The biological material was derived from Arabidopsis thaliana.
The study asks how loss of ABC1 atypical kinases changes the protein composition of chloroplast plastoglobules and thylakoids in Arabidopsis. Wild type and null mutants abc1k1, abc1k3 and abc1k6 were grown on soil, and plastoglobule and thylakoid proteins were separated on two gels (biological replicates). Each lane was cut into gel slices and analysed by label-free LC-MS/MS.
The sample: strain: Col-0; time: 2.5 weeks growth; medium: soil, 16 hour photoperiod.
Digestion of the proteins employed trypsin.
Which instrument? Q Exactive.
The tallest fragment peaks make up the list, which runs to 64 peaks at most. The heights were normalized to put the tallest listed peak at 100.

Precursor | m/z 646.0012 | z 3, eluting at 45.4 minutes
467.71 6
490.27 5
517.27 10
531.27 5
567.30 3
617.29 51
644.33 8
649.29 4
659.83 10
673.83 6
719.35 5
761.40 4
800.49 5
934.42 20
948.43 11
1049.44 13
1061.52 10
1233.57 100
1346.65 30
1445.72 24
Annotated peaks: no ion series assigned
Call: unidentified
Neutral mass: 1934.982 Da